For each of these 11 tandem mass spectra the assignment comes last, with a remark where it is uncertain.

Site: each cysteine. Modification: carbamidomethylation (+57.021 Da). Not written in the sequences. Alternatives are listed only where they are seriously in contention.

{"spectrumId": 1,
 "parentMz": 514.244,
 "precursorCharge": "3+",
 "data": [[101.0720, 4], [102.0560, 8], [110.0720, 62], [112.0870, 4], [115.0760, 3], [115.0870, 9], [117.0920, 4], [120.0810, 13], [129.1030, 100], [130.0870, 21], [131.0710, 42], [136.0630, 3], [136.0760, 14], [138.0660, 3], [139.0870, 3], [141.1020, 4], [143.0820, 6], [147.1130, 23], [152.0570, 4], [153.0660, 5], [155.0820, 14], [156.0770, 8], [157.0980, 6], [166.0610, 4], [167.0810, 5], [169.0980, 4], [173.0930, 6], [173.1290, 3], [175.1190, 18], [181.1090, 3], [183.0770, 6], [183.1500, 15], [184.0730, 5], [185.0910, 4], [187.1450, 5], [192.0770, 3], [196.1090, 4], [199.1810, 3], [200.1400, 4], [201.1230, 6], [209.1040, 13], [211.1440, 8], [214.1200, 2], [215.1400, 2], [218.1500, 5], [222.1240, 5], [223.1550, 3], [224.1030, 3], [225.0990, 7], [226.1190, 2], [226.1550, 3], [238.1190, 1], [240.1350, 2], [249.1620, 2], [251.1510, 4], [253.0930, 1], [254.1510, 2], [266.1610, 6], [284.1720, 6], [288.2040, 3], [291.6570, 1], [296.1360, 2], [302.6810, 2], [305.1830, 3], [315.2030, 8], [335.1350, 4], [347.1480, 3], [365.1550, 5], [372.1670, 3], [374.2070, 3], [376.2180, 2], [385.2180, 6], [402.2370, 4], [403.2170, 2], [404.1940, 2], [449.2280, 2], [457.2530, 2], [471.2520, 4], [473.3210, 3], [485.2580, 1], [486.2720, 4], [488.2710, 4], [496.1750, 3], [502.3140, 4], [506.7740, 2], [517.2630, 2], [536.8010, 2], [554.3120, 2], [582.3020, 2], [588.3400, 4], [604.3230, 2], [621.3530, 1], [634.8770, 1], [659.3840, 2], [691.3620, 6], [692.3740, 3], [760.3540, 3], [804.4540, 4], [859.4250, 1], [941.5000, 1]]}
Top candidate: EATS(+79.97)PPKESHIHK
Probability: 40%
Alternative assignments: EAT(+79.97)SPPKESHIHK (confidence 10%); something else (confidence 50%)
These differ only in where the modification sits.
Annotated peaks, assuming the first:
102.0560 a1
110.0720 H immonium
129.1030 y1-H2O
130.0870 y1-NH3
147.1130 y1
173.0930 a2
183.0770 b2-H2O
266.1610 y2-H2O
284.1720 y2
488.2710 y8^2
536.8010 y9^2
604.3230 y5-NH3
621.3530 y5
692.3740 PKESHI internal

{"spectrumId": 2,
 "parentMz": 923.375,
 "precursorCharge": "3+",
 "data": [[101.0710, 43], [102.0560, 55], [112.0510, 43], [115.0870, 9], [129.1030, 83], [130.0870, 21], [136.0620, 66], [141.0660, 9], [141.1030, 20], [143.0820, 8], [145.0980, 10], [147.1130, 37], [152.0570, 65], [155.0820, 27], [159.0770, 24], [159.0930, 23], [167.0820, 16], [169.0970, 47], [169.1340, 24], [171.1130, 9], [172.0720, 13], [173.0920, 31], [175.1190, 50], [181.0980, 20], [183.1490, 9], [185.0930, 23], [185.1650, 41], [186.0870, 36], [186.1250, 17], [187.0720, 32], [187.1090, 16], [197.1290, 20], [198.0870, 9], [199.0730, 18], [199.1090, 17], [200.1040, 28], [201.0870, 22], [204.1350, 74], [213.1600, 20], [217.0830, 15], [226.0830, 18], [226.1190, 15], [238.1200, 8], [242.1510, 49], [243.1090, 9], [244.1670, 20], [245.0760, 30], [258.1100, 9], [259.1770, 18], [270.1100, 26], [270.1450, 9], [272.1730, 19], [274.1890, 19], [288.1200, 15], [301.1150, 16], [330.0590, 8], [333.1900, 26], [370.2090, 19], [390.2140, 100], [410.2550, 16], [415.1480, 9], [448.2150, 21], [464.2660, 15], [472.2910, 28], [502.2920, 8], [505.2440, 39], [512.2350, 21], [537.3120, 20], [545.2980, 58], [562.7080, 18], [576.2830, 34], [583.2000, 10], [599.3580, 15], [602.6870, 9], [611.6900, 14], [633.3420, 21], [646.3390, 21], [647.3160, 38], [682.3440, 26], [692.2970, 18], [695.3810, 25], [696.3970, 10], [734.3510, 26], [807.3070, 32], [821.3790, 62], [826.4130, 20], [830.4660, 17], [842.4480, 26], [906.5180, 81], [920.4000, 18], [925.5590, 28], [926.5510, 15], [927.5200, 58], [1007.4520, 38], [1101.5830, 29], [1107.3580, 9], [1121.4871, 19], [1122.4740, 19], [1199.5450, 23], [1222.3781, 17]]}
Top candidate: RAS(+79.97)LSTNNS(+79.97)ELAEENAIDEDDSAR isolated at M+1
Probability: 30%
Alternative assignments: RASLS(+79.97)TNNS(+79.97)ELAEENAIDEDDSAR isolated at M+1 (confidence 25%); RASLST(+79.97)NNS(+79.97)ELAEENAIDEDDSAR isolated at M+1 (confidence 10%); something else (confidence 35%)
These differ only in where the modification sits.
Annotated peaks, assuming the first:
102.0560 E immonium
175.1190 y1
333.1900 y3
410.2550 b4-H3PO4
448.2150 y4
692.2970 y6
807.3070 y7
826.4130 b8-H3PO4
920.4000 y8
1122.4740 b10-H3PO4

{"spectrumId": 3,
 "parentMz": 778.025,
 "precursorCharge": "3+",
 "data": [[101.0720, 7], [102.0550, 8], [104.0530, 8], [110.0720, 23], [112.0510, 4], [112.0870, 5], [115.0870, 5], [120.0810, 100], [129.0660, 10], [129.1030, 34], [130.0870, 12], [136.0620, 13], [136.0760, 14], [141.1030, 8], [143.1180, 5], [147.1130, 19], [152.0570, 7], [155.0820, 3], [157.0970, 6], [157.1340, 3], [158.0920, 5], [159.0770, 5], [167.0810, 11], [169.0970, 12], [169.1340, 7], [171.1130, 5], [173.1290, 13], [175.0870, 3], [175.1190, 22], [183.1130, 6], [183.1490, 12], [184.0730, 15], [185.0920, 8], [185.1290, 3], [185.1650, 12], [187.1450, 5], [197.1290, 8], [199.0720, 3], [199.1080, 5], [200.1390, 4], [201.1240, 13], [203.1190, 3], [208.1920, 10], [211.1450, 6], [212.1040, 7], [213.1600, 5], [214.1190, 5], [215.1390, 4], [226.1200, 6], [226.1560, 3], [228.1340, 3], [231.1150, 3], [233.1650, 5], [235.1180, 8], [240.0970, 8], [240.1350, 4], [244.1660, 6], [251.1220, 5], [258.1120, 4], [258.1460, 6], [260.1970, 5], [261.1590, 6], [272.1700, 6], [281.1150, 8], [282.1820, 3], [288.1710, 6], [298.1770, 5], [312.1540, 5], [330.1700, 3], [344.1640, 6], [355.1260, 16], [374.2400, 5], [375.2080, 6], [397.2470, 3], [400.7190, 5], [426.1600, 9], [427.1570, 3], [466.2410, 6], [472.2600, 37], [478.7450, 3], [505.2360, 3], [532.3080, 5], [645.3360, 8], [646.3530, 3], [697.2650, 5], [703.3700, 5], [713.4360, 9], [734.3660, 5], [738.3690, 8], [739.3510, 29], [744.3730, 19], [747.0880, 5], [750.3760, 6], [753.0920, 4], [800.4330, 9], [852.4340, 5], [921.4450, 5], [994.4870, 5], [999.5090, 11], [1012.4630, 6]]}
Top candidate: EQDAIESLLFMSS(+79.97)PGNSANLK isolated at M+1
Probability: 50%
Alternative assignments: EQDAIESLLFMS(+79.97)SPGNSANLK isolated at M+1 (confidence 35%); something else (confidence 15%)
These differ only in where the modification sits.
Species: Neurospora crassa
Annotated peaks, assuming the first:
101.0720 Q immonium
102.0550 a1
104.0530 M immonium
120.0810 F immonium
129.1030 y1-H2O
130.0870 y1-NH3
147.1130 y1
240.0970 b2-H2O
258.1120 b2
258.1460 y5-NH3^2
260.1970 y2
355.1260 b3-H2O
374.2400 y3
400.7190 y8^2
426.1600 b4-H2O
478.7450 y10-H3PO4^2
532.3080 y5
646.3530 y6
703.3700 y7
800.4330 y8
999.5090 b9

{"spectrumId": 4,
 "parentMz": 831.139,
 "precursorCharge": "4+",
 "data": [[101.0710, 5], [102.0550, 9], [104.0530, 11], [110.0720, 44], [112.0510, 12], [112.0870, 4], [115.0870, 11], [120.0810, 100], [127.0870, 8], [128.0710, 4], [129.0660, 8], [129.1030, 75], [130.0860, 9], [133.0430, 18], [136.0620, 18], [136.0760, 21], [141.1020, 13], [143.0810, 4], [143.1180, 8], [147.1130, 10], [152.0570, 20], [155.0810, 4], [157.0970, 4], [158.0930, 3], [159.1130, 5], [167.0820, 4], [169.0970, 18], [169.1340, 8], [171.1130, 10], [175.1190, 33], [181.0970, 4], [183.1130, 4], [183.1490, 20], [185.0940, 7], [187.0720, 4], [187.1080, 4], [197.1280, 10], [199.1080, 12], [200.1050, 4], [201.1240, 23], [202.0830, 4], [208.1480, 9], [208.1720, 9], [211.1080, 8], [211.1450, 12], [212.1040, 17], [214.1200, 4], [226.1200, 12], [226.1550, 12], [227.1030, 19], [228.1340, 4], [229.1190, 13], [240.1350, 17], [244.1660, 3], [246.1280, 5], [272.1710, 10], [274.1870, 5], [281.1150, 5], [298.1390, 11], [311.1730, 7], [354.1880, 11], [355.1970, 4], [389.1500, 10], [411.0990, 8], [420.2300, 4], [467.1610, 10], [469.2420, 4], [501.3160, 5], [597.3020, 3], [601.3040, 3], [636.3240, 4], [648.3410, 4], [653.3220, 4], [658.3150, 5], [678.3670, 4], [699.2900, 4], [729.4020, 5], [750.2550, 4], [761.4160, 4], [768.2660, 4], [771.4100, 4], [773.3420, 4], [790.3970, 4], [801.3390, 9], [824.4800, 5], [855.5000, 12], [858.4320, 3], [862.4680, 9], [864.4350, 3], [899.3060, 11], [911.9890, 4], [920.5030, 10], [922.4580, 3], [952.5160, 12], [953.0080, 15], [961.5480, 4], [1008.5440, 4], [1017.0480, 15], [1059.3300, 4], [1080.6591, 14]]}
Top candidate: RNT(+79.97)GDSGMCIDPNVNLDHYPKPTGVPTRK isolated at M+2
Probability: 65%
Alternative assignments: RNTGDS(+79.97)GMCIDPNVNLDHYPKPTGVPTRK isolated at M+2 (confidence 20%); something else (confidence 15%)
These differ only in where the modification sits.
Species: Neurospora crassa
Annotated peaks, assuming the first:
104.0530 M immonium
110.0720 H immonium
112.0870 R-NH3 immonium
129.1030 y1-H2O
130.0860 y1-NH3
133.0430 C(cam) immonium
136.0760 Y immonium
147.1130 y1
354.1880 b3-H3PO4
501.3160 y4
678.3670 y18^3
750.2550 b7-H2O
768.2660 b7
801.3390 b8-H3PO4
855.5000 y8
899.3060 b8
1008.5440 y18-NH3^2
1017.0480 y18^2
1059.3300 b9
1080.6591 y10

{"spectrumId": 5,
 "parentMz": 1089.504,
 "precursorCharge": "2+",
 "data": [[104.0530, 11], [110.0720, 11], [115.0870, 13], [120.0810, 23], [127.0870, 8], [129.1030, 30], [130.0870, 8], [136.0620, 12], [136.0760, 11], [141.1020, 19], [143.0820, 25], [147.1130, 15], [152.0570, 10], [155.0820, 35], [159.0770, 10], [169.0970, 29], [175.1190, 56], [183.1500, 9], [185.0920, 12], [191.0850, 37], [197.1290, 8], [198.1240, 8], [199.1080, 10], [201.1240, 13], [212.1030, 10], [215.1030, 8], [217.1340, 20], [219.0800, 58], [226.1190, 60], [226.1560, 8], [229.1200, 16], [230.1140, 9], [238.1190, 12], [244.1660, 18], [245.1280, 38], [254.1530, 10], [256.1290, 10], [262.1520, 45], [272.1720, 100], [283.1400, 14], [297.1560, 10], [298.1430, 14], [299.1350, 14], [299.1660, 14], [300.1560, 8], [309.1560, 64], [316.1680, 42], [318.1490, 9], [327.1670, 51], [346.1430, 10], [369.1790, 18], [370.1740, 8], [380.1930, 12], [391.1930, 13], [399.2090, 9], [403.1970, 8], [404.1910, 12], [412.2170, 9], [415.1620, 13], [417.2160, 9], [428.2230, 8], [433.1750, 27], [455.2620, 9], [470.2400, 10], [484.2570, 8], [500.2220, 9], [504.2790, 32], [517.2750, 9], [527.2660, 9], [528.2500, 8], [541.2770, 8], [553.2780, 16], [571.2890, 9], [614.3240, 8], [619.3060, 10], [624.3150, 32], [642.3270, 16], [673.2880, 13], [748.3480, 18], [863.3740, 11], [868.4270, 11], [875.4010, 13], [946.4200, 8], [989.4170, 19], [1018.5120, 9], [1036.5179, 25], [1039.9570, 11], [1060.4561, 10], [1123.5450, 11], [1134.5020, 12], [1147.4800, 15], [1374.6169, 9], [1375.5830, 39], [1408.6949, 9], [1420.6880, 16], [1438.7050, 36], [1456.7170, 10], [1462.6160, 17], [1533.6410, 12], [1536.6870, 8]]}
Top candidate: PGATPFAPAFSPAGPSQASS(+79.97)PR
Probability: 65%
Alternative assignments: PGATPFAPAFSPAGPS(+79.97)QASSPR (confidence 20%); PGATPFAPAFSPAGPSQAS(+79.97)SPR (confidence 5%)
These differ only in where the modification sits.
Species: Neurospora crassa
Annotated peaks, assuming the first:
120.0810 F immonium
127.0870 a2
155.0820 b2
175.1190 y1
198.1240 a3
212.1030 GAT-H2O internal
226.1190 b3
230.1140 GAT internal
238.1190 SPA-H2O internal
256.1290 SPA internal
272.1720 y2
309.1560 b4-H2O
316.1680 PFA internal
327.1670 b4
370.1740 GPSQ internal
403.1970 PAFS internal
417.2160 ATPF internal
428.2230 y4-H3PO4
484.2570 PFAPA internal
553.2780 b6-H2O
571.2890 b6
624.3150 b7-H2O
642.3270 b7
868.4270 y9-H3PO4
1036.5179 y11-H3PO4
1134.5020 y11
1438.7050 y15-H3PO4
1536.6870 y15

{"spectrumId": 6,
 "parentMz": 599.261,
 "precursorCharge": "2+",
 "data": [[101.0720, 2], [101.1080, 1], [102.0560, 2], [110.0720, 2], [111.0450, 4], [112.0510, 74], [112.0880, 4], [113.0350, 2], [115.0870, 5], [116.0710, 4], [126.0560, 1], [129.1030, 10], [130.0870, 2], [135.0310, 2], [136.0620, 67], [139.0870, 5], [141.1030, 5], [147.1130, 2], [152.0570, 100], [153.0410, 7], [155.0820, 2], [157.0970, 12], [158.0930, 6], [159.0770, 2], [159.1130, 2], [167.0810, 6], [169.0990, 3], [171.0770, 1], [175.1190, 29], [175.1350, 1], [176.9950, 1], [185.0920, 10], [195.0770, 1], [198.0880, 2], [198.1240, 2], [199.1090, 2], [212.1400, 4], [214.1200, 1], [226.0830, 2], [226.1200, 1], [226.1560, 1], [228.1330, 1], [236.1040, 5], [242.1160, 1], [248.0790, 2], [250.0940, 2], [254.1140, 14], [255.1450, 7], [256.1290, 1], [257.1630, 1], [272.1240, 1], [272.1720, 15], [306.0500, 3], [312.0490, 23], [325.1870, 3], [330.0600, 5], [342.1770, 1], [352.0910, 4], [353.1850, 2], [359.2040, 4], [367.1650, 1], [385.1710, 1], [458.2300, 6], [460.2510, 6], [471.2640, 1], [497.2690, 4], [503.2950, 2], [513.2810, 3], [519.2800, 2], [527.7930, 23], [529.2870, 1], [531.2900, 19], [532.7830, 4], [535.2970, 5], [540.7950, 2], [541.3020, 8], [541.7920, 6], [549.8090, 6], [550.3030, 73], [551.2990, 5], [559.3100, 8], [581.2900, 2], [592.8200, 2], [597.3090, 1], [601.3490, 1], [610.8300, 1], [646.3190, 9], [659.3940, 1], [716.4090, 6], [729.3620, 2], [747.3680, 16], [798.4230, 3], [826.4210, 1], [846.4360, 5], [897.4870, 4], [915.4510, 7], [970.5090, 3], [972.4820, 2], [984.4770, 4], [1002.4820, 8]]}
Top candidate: PSS(+79.97)VTDATSPR
Probability: 98%
Cleavages seen: 9 of 10; Species: Neurospora crassa; Residues the ladder does not order: P1-S2
Annotated peaks:
112.0880 R-NH3 immonium
157.0970 a2
158.0930 y1-NH3
167.0810 b2-H2O
175.1190 y1
185.0920 b2
254.1140 b3-H3PO4
255.1450 y2-NH3
272.1720 y2
342.1770 y3-NH3
352.0910 b3
353.1850 b4-H3PO4
359.2040 y3
458.2300 y9-H3PO4^2
460.2510 y4
513.2810 y5-H2O
531.2900 y5
646.3190 y6
747.3680 y7
846.4360 y8
915.4510 y9-H3PO4
1002.4820 y10-H3PO4

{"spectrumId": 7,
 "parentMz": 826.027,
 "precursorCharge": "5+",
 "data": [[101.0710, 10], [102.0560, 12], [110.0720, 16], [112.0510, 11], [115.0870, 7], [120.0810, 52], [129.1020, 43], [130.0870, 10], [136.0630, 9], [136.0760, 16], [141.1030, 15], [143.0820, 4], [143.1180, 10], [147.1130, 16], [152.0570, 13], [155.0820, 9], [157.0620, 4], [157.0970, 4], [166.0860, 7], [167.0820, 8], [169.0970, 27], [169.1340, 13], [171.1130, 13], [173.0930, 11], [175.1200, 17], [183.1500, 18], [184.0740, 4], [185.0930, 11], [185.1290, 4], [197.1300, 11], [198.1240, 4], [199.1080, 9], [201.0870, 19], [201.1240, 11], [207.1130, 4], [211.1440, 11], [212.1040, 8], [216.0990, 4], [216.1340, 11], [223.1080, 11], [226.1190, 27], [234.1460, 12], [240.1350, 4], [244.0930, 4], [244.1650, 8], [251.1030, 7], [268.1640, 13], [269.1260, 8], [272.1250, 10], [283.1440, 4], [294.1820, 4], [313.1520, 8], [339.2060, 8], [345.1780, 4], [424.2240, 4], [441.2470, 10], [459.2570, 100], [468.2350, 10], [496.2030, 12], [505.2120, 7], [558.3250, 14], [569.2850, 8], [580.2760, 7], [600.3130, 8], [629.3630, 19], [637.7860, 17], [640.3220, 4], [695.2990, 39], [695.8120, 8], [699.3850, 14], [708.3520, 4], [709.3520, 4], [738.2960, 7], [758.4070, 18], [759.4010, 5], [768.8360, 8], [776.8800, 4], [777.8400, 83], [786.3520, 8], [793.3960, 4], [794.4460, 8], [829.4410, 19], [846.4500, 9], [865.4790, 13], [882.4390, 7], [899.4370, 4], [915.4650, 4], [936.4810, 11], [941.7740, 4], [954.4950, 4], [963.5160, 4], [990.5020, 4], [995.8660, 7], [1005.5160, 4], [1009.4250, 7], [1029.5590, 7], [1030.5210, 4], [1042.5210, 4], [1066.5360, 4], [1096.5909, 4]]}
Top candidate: ARGNS(+79.97)TASTTLPIQQRPATATTNKPNGITPAVAEAVPQSK isolated at M+1
Probability: 35%
Alternative assignments: ARGNS(+79.97)TASTTLPIQQRPATATTNKPN(+0.98)GITPAVAEAVPQSK (confidence 30%); ARGNST(+79.97)ASTTLPIQQRPATATTNKPNGITPAVAEAVPQSK isolated at M+1 (confidence 5%); ARGNS(+79.97)TASTTLPIQQRPATATTN(+0.98)KPNGITPAVAEAVPQSK (confidence 5%); something else (confidence 25%)
Annotated peaks, assuming the first:
101.0710 Q immonium
102.0560 E immonium
129.1020 y1-H2O
130.0870 y1-NH3
147.1130 y1
173.0930 y3-NH3^2
216.1340 y2-H2O
234.1460 y2
268.1640 PAV internal
269.1260 PNG internal
272.1250 AEA internal
313.1520 PQS internal
339.2060 PIQ internal
345.1780 y3-NH3
441.2470 y4-H2O
459.2570 y4
468.2350 b5-H3PO4
505.2120 b10-H2O^2
558.3250 y5
569.2850 b6-H3PO4
629.3630 y6
640.3220 b7-H3PO4
738.2960 b7
758.4070 y7
829.4410 y8
963.5160 y28^3
995.8660 y29^3
1009.4250 b10-H2O
1042.5210 b11-H3PO4
1066.5360 b31^3
1096.5909 y11

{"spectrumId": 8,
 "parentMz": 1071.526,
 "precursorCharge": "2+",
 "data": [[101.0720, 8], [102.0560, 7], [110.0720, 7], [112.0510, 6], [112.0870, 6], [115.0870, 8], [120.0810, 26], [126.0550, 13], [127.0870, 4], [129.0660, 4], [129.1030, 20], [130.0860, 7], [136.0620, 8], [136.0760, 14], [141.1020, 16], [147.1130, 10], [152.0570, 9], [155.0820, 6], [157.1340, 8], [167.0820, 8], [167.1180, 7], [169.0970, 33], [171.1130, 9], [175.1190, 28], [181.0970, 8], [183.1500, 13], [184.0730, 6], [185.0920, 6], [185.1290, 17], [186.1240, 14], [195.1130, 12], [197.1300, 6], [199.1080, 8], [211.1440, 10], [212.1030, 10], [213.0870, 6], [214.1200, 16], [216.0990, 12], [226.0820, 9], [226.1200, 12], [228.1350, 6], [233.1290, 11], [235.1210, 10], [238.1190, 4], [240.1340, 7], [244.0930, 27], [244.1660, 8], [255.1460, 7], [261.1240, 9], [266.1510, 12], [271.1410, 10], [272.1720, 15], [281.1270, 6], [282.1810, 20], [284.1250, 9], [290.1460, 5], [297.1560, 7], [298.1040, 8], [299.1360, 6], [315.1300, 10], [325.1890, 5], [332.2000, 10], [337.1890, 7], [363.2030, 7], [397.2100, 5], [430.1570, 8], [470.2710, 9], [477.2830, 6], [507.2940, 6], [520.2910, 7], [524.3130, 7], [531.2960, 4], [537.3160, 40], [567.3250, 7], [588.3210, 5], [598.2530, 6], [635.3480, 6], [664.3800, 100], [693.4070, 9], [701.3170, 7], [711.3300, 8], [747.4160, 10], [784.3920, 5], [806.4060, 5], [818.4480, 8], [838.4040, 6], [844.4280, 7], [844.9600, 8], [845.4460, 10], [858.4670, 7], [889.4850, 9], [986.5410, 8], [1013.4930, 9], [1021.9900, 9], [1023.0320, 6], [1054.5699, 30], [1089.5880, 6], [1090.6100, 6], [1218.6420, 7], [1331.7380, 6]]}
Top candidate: NEADPALLESLAAT(+79.97)PPPPTR isolated at M+2
Probability: 98%
Cleavages seen: 10 of 19; Species: Neurospora crassa; Residues the ladder does not order: P5-A6, L8-T14, P17-T19
Annotated peaks:
102.0560 E immonium
112.0870 R-NH3 immonium
175.1190 y1
216.0990 a2
226.0820 b2-H2O
244.0930 b2
282.1810 PAL internal
284.1250 ADP internal
298.1040 b3-NH3
315.1300 b3
397.2100 DPAL internal
430.1570 b4
470.2710 y4
567.3250 y5
598.2530 b6
664.3800 y6
711.3300 b7
747.4160 y7-H3PO4
806.4060 b8-H2O
818.4480 y8-H3PO4
889.4850 y9-H3PO4
1013.4930 y19^2
1218.6420 y12-H3PO4
1331.7380 y13-H3PO4

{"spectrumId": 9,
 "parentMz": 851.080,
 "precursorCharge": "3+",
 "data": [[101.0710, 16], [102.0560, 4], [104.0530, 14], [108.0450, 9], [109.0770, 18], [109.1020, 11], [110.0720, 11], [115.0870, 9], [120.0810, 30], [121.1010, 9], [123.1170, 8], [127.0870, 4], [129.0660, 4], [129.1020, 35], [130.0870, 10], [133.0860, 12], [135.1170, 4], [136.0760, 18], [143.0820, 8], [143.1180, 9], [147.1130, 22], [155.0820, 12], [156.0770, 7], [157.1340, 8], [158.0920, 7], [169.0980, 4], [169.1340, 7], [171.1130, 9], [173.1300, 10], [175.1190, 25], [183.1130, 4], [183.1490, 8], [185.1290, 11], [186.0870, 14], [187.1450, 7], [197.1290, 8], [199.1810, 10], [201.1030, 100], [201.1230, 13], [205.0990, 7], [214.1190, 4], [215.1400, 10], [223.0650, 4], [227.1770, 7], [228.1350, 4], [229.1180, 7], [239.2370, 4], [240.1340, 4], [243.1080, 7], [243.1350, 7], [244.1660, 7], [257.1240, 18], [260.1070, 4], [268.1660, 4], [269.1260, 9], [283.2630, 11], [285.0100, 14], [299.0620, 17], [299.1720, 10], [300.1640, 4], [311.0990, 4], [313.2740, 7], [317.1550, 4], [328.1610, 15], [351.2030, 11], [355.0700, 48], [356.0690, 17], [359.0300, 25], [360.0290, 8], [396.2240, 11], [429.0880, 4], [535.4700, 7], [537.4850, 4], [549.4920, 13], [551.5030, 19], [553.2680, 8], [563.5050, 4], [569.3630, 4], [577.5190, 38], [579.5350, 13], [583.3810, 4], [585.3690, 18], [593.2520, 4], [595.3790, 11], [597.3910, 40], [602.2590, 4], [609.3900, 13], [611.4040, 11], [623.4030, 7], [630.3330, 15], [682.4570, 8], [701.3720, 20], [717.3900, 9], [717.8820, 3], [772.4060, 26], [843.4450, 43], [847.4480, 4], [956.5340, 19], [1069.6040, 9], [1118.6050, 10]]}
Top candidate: ANTISHVDTTT(+79.97)MQLIAAANAQAAR isolated at M+2
Probability: 25%
Alternative assignments: ANT(+79.97)ISHVDTTTMQLIAAANAQAAR isolated at M+2 (confidence 25%); ANTIS(+79.97)HVDTTTMQLIAAANAQAAR isolated at M+2 (confidence 20%); ANTISHVDTT(+79.97)TMQLIAAANAQAAR isolated at M+2 (confidence 10%); something else (confidence 20%)
These differ only in where the modification sits.
Annotated peaks, assuming the first:
101.0710 Q immonium
104.0530 M immonium
110.0720 H immonium
158.0920 a2
175.1190 y1
186.0870 b2
269.1260 b3-H2O
300.1640 y3-NH3
602.2590 b11-H2O^2
630.3330 y6
701.3720 y7
772.4060 y8
843.4450 y9
956.5340 y10
1069.6040 y11

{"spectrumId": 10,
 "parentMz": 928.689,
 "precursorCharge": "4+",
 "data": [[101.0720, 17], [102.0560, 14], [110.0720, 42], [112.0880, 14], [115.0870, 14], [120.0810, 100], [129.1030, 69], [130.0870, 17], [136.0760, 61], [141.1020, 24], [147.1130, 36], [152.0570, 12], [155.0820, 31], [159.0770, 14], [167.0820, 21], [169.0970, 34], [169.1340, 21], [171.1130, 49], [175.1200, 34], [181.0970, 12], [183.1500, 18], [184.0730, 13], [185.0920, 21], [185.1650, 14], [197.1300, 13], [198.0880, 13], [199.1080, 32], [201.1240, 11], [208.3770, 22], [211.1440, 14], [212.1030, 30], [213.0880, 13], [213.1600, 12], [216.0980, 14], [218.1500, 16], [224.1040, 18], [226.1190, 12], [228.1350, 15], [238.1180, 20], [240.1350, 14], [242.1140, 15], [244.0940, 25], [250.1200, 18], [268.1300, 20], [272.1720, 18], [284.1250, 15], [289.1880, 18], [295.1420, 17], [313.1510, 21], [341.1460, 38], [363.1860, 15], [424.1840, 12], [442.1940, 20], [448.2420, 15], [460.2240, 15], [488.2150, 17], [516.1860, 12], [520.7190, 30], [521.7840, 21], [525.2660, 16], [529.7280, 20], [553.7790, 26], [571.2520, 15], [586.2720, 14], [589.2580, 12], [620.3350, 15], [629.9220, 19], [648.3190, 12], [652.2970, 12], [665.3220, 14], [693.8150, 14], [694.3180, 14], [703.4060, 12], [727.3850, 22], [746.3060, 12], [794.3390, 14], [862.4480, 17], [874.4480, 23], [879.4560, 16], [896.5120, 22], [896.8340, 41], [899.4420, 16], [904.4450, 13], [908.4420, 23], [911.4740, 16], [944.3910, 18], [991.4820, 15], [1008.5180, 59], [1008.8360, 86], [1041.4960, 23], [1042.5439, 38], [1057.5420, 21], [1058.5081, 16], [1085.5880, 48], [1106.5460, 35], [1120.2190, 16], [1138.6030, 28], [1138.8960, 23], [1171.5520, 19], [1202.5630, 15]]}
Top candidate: TPGGEFPFACTRPVLPS(+79.97)PPSASRPSLEEGTSSGTR isolated at M+2
Probability: 20%
Alternative assignments: TPGGEFPFACTRPVLPSPPSASRPS(+79.97)LEEGTSSGTR isolated at M+2 (confidence 20%); something else (confidence 60%)
These differ only in where the modification sits.
Annotated peaks, assuming the first:
102.0560 E immonium
112.0880 R-NH3 immonium
120.0810 F immonium
171.1130 a2
175.1200 y1
181.0970 b2-H2O
199.1080 b2
212.1030 PGG internal
228.1350 a3
238.1180 b3-H2O
244.0940 GGE internal
295.1420 b4-H2O
313.1510 b4
341.1460 PGGE internal
424.1840 b5-H2O
442.1940 b5
488.2150 PGGEF internal
571.2520 b6-H2O
589.2580 b6
652.2970 b12-H2O^2
665.3220 y7
899.4420 y18-H2O^2
908.4420 y18^2
991.4820 y20-H3PO4^2
1202.5630 y12-H2O

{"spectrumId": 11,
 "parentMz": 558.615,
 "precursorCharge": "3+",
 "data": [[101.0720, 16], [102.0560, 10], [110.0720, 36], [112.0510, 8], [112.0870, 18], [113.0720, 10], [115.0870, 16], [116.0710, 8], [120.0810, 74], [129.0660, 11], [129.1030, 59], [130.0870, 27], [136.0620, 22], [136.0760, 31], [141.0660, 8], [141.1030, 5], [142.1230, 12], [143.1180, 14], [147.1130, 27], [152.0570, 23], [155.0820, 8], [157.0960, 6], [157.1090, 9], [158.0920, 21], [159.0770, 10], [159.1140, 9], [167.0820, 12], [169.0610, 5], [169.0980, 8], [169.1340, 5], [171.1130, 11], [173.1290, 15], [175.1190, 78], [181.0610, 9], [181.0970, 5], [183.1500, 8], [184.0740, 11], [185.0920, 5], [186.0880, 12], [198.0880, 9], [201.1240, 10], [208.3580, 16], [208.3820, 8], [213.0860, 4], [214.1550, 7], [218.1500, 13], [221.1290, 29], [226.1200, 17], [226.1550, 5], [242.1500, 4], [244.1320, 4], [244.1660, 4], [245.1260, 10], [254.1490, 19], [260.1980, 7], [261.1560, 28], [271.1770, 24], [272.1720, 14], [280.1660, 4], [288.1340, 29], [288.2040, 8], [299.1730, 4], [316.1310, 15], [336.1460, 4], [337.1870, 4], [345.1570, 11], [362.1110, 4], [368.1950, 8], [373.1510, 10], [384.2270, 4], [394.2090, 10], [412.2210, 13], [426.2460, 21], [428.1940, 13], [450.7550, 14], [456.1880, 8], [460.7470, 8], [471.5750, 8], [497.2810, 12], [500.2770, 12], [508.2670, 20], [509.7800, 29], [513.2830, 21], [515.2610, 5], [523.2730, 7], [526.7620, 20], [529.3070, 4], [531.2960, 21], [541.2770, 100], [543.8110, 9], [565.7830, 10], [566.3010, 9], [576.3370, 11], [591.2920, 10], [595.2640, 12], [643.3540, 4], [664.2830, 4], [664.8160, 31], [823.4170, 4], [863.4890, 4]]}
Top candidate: RSS(+79.97)IASQSSLASSLAK isolated at M+1
Probability: 50%
Alternative assignments: RS(+79.97)SIASQSSLASSLAK isolated at M+1 (confidence 35%)
These differ only in where the modification sits.
Species: Neurospora crassa
Annotated peaks, assuming the first:
101.0720 Q immonium
112.0870 R-NH3 immonium
129.1030 y1-H2O
130.0870 y1-NH3
147.1130 y1
201.1240 y2-NH3
218.1500 y2
426.2460 b4-H3PO4
497.2810 b5-H3PO4
566.3010 y12-H2O^2
576.3370 y6
595.2640 b5
664.2830 b6-H2O
863.4890 y9

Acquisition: The analysed material came from Neurospora crassa. Protein cleavage by trypsin. MS instrument: Q Exactive.